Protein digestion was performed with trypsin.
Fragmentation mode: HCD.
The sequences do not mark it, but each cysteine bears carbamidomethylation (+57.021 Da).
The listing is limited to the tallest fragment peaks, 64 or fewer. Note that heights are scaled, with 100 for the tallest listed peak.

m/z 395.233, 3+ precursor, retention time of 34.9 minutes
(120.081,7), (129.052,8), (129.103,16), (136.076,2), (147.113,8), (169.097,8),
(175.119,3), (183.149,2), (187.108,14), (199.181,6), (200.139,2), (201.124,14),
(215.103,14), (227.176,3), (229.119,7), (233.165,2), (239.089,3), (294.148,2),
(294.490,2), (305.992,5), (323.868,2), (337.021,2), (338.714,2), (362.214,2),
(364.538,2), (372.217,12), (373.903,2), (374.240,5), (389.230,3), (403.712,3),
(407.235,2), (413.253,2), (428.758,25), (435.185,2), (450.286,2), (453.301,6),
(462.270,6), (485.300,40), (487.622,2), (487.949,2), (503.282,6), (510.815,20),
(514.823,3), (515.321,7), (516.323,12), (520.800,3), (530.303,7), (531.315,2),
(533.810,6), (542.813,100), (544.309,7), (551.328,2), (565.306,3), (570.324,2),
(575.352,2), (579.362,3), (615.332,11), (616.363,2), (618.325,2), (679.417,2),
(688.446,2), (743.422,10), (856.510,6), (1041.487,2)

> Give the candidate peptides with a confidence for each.
1. VDILKAHLM(ox)K, probability 99%

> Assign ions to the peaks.
y1 = 147.113 | y2 = 294.148 | y3 = 407.235 | y5 = 615.332 | y6 = 743.422 | y6++ = 372.217 | y7 = 856.510 | y7++ = 428.758 | y8++ = 485.300 | y8+++ = 323.868 | y9++ = 542.813 | y9+++ = 362.214 | b2 = 215.103 | y1-H2O = 129.103 | y5-CH4SO = 551.328 | y8-CH4SO++ = 453.301 | y9-CH4SO++ = 510.815 | y9-H2O++ = 533.810 | a2 = 187.108 | prec-CH4SO+++ = 373.903 | internal IL-CO = 199.181 | internal KA = 200.139 | internal DI-CO = 201.124 | internal IL = 227.176 | internal DI = 229.119 | internal LKAH = 450.286